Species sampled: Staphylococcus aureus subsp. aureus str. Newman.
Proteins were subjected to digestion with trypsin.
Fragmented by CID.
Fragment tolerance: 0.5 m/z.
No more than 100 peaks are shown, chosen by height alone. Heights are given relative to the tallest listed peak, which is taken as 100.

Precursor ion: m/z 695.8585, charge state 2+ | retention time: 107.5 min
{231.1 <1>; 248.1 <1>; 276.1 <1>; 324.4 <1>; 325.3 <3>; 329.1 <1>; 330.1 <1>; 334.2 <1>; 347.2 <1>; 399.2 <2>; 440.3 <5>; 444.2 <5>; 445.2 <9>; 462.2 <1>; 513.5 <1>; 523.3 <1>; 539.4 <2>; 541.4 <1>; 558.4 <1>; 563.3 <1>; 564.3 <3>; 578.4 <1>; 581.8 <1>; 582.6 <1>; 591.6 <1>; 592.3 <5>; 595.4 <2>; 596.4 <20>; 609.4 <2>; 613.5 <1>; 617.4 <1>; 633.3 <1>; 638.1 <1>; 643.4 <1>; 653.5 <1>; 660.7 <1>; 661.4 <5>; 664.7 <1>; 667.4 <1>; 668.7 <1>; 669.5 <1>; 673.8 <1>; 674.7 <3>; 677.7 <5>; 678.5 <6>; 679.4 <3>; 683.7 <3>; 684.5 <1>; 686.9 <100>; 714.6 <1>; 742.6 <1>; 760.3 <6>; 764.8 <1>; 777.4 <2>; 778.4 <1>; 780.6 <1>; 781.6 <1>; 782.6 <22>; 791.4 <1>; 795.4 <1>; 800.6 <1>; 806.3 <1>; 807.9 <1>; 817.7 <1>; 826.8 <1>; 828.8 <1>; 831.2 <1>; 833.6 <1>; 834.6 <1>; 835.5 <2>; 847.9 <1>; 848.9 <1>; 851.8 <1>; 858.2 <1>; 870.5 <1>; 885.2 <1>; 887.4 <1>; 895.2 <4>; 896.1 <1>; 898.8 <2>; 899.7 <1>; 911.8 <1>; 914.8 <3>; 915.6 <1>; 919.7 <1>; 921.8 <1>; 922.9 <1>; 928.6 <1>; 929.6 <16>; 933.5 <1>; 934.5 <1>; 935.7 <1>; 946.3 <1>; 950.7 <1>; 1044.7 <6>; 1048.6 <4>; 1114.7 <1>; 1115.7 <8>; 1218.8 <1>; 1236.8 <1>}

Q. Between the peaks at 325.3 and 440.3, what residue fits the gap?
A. The observed gap, 115.0, agrees with the residue mass of aspartate (D), 115.0.

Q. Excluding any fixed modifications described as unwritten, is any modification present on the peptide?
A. Yes. What should be reported: a heavy SILAC label on K13.

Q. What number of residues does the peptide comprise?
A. Length: 13 residues.

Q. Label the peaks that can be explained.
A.
- y3, 325.3
- y4, 440.3
- y5, 539.4
- y6, 596.4
- y8, 782.6
- y9, 929.6
- y10, 1044.7
- y11, 1115.7
- b4-18, 444.2
- b4-17, 445.2
- b5-17, 592.3
- b8-17, 835.5
- b10-18, 1048.6
- precursor-18^2+, 686.9

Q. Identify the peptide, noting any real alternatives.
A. QFADFSVGVDGLK(+8) - 99%

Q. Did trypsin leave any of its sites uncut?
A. Zero.